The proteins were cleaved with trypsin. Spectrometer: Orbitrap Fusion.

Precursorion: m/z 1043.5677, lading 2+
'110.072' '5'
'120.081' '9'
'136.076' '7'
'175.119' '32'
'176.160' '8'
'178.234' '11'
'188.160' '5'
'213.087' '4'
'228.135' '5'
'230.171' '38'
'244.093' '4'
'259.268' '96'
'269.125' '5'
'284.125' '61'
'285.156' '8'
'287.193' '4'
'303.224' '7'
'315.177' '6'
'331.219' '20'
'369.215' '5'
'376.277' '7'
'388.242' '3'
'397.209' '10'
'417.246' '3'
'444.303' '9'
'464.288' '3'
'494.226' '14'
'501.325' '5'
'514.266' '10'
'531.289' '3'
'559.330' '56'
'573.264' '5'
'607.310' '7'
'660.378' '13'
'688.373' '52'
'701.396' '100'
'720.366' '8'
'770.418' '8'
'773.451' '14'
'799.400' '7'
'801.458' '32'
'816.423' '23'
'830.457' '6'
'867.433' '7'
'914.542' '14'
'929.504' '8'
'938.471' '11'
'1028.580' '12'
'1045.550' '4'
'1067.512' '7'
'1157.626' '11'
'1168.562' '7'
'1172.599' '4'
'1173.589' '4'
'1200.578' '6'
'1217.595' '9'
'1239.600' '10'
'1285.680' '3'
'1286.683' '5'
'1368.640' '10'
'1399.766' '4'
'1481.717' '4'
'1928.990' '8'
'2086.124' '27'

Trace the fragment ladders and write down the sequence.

The precursor at m/z 1043.5677, charge 2+, has a neutral mass of 2085.121 Da.

y ladder, read from the C-terminal end, beginning with water plus a proton (19.018):
y1 175.119: +156.101 = R
y3 417.246: +242.127 = perhaps E + L/I (order unknown)
y4 531.289: +114.043 = N
y6 701.396: +170.107 = perhaps A + V, or G + L/I (order unknown)
y7 816.423: +115.027 = maybe D
y8 929.504: +113.081 = L/I
y10 1172.599: +243.095 = perhaps D + Q, or E + N, or G + W (order unknown)
y11 1285.680: +113.081 = L/I
Difference between MH+ and the last y ion: 800.45 = residues not identified by this step

Here is the b series, read from the N-terminus and starting from a proton (1.007):
b1 331.219: +330.212 = T with the terminal +229.16
b2 444.303: +113.084 = L/I
b3 559.330: +115.027 = D
b4 688.373: +129.043 = E
b5 801.458: +113.085 = L/I
b6 914.542: +113.084 = L/I
b7 1028.580: +114.038 = N
b8 1157.626: +129.046 = E

From these steps alone: (tmt)-TLDELLNEL{115.027}{170.107}N{242.127}R. Read L as L or I.

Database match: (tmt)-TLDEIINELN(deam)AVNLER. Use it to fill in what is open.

The gap of 115.027 is N(deam), calculated 115.027.
The gap of 170.107 is AV, calculated 170.106.
The gap of 242.127 is LE, calculated 242.127.
Its calculated mass is 2085.116 Da, and the precursor gives 2085.121.

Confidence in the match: 0.99
Fragment matches: 701.396 [y6] | 559.330 [b3] | 688.373 [b4] | 230.171 [cleaved tag] | 801.458 [b5] | 175.119 [y1] | 2086.124 [parent] | 816.423 [y7] | 331.219 [b1] | 914.542 [b6] | 660.378 [a4] | 1028.580 [b7] | 1157.626 [b8] | 514.266 [y4-NH3] | 444.303 [b2] | 929.504 [y8] | 285.156 [internal-AVN] | 303.224 [a1] | 799.400 [y7-NH3] | 228.135 [internal-IN] | 1286.683 [y11 isotope] | 244.093 [internal-NE] | 1172.599 [y10] | 1285.680 [y11] | 417.246 [y3] | 531.289 [y4]